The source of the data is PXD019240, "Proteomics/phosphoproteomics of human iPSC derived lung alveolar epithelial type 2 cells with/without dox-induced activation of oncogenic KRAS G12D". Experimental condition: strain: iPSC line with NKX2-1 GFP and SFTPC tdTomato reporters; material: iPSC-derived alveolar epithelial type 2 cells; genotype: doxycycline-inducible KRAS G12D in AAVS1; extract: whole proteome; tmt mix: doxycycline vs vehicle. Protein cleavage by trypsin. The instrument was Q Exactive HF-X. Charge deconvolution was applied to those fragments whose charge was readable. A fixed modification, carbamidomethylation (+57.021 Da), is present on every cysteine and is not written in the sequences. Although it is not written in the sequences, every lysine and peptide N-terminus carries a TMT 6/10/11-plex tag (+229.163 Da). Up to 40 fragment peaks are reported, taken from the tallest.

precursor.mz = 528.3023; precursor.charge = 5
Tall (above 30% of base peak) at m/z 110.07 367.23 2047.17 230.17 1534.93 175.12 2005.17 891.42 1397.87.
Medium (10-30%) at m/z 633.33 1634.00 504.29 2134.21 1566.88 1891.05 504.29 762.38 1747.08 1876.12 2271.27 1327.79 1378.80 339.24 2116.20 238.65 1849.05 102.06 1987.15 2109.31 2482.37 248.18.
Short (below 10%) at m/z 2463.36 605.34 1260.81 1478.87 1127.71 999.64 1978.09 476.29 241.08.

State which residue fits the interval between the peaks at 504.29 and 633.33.
The observed gap, 129.04, agrees with the residue mass of glutamate (E), 129.04.

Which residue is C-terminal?
Residue: arginine (R).

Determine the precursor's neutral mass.
(m/z − 1.00728) × 5 = 2636.475 Da.

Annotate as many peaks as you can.
110.07: immonium H, 367.23: b1, 230.17: whole tag, 1534.93: y8, 175.12: y1, 2005.17: y12, 891.42: b5, 1397.87: y7, 633.33: b3, 1634.00: y9, 2134.21: y13, 504.29: b2, 762.38: b4, 1747.08: y10, 1876.12: y11, 2271.27: y14, 339.24: a1, 2116.20: y13-18, 102.06: immonium E, 1987.15: y12-18, 2463.36: b14, 605.34: a3, 1260.81: y6, 476.29: a2

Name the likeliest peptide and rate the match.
{"HHEEEIVHHKKEIER": "secure, 99%"}

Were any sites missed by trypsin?
missed=2; after K10 and K11.

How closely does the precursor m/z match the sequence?
The calculated m/z is 528.3024, so the error is -0.2 ppm.

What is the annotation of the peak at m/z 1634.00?
m/z 1634.00 is assigned as y9, that is, the last 9 residues (VHHKKEIER), charge 1+.

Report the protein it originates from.
ATPase inhibitor, mitochondrial (ATP5IF1, Q9UII2), residues 73 to 87.